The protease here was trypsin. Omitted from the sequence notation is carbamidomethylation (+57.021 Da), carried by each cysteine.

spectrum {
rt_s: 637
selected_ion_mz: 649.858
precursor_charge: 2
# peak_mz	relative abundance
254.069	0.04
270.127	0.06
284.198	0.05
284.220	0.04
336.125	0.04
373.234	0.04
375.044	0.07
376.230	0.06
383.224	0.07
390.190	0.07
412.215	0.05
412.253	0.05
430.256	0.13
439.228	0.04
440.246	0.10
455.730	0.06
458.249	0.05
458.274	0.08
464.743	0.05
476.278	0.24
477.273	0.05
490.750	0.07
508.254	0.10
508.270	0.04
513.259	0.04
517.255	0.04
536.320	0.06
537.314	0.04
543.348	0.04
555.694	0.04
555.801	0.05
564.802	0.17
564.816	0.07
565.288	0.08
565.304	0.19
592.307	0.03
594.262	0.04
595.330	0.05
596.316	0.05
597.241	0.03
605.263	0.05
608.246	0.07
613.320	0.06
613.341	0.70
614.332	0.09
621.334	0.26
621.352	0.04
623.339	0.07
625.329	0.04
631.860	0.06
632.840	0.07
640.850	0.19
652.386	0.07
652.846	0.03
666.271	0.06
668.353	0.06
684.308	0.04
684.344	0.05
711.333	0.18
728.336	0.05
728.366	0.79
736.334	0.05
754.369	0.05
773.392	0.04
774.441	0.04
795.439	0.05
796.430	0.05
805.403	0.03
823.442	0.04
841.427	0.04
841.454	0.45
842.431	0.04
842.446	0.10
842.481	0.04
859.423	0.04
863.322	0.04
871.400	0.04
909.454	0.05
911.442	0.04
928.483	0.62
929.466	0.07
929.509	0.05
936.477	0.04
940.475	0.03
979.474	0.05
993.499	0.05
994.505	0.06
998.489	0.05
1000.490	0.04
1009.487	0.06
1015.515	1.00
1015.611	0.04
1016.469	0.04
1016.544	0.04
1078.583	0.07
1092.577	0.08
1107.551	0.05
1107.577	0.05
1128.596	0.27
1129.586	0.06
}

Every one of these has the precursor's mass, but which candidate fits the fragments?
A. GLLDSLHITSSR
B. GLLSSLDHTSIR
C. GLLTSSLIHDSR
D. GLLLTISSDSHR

Answer: B

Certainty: confident, 99%
Annotation:
- 1015.52: y_9
- 728.37: y_6
- 613.34: y_5
- 928.48: y_8
- 841.45: y_7
- 1128.60: y_10
- 476.28: y_4
- 565.30: y_10 2+ iso1
- 640.85: prec-H2O 2+
- 711.33: y_6-NH3
- 564.80: y_10 2+
- 440.25: b_5-H2O
- 458.27: y_4-H2O
- 668.35: b_7-H2O
- 994.51: b_10-H2O iso1
- 555.80: y_10-H2O 2+
- 993.50: b_10-H2O
- 284.20: b_3
- 595.33: y_5-H2O
- 464.74: y_8 2+
- 596.32: y_5-NH3
- 412.22: b_8 2+
- 998.49: y_9-NH3
- 795.44: a_8
- 621.35: y_11 2+
- 508.27: y_9 2+
- 823.44: b_8
- 439.23: HTSI internal
- 911.44: y_8-NH3